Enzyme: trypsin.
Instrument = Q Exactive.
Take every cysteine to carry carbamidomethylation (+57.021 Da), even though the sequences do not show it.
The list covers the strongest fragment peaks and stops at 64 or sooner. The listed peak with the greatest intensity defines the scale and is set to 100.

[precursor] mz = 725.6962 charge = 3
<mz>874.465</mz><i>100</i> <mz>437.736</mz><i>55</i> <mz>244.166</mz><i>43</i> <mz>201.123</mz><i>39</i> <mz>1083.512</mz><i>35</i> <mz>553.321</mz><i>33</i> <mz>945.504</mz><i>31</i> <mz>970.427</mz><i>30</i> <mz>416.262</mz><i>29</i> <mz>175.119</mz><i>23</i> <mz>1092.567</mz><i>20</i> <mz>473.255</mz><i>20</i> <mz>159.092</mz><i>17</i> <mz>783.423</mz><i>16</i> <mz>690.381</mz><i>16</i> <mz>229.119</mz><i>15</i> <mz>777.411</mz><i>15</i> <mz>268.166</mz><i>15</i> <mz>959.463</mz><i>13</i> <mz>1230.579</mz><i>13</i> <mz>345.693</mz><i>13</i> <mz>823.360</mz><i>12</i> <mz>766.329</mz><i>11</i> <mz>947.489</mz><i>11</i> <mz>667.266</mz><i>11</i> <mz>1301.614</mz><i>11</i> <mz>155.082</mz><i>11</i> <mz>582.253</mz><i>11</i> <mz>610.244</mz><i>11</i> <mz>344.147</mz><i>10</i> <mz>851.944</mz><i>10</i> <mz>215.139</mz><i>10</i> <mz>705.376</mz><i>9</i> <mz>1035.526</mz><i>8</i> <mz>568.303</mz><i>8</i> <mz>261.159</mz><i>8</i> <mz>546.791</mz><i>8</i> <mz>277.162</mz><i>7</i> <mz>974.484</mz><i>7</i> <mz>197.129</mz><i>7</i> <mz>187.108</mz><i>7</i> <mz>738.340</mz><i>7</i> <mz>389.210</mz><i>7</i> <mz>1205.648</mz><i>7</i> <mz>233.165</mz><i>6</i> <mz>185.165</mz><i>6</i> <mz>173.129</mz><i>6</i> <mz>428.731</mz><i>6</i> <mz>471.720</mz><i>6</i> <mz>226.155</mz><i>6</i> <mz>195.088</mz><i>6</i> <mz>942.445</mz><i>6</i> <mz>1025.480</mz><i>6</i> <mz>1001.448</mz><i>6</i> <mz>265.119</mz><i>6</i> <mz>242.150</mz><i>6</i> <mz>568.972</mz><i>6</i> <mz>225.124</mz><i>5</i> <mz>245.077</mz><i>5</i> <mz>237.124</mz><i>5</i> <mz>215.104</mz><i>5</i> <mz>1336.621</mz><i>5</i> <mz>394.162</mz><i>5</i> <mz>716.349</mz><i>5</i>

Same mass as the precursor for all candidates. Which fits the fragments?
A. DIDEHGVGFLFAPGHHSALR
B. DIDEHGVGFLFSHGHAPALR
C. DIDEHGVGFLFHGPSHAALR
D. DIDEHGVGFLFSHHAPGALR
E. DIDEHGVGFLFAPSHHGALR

Answer E: DIDEHGVGFLFAPSHHGALR. The number of matched b and y ions is 23 for A, 18 for B, 18 for C, 19 for D and 28 for E.

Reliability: 99%
What each peak is: 175.119 -> y1 +R; 416.262 -> y4 +GAL; 553.321 -> y5 +H; 277.162 -> y5^2+; 690.381 -> y6 +H; 345.693 -> y6^2+; 777.411 -> y7 +S; 389.210 -> y7^2+; 874.465 -> y8 +P; 437.736 -> y8^2+; 945.504 -> y9 +A; 473.255 -> y9^2+; 1092.567 -> y10 +F; 546.791 -> y10^2+; 1205.648 -> y11 +L; 705.376 -> y13^2+ +GF; 783.423 -> y15^2+ +GV; 851.944 -> y16^2+ +H; 229.119 -> b2 +DI; 344.147 -> b3 +D; 610.244 -> b5 +EH; 667.266 -> b6 +G; 766.329 -> b7 +V; 823.360 -> b8 +G; 970.427 -> b9 +F; 1083.512 -> b10 +L; 1230.579 -> b11 +F; 1301.614 -> b12 +A; 428.731 -> y8-H2O^2+; 201.123 -> a2; 582.253 -> a5; 738.340 -> a7; 195.088 -> int HG; 233.165 -> int FL-CO; 242.150 -> int GAL; 245.077 -> int DE; 261.159 -> int FL